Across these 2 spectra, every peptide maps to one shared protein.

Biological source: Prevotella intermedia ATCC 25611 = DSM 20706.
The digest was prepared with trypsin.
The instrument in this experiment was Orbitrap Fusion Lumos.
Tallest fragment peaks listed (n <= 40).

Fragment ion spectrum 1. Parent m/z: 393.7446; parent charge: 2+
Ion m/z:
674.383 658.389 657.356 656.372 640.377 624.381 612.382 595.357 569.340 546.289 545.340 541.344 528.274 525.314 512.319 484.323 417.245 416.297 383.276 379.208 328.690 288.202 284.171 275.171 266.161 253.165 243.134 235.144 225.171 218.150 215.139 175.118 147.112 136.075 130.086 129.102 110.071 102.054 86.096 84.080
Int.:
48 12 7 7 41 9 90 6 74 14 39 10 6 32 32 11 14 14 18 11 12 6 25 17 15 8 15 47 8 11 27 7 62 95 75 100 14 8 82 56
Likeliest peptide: RLIEGAK
How sure: probable, 95%
Fragment assignments: 129.10: y1-H2O | 612.38: a6 | 86.10: imm. L/I | 130.09: y1-NH3 | 569.34: b5 | 147.11: y1 | 84.08: imm. K-NH3 | 640.38: b6 | 512.32: b4 | 215.14: int. IE-CO | 383.28: b3 | 275.17: y3 | 243.13: int. IE | 218.15: y2 | 484.32: a4 | 541.34: a5 | 102.05: imm. E | 253.17: b2-NH3

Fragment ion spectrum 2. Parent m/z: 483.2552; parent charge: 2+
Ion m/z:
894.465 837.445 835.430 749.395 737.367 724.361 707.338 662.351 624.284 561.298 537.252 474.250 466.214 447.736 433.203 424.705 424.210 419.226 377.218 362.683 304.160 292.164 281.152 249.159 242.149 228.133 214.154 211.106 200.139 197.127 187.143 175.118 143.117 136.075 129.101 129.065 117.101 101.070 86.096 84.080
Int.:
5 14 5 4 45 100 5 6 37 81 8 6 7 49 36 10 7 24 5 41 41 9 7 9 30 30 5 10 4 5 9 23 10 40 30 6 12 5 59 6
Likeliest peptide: AGLYKEER
How sure: confident, 99%
Fragment assignments: 724.36: y5 | 561.30: y4 | 86.10: imm. L/I | 447.74: y7++ | 304.16: y2 | 362.68: y5++ | 136.08: imm. Y | 433.20: y3 | 242.15: b3 | 419.23: y6++ | 175.12: y1 | 837.45: y6 | 292.16: int. YK | 281.15: y4++ | 129.07: b2 | 662.35: b6 | 84.08: imm. K-NH3 | 474.25: parent-H2O++ | 101.07: a2 | 894.47: y7 | 214.15: a3 | 707.34: y5-NH3

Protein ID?
2-amino-3-ketobutyrate coenzyme A ligase (kbl, A0A2G9II59).

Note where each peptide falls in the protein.
AGLYKEER (19-26), RLIEGAK (59-65).

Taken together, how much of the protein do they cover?
That is 15 of 395 residues, so 4%.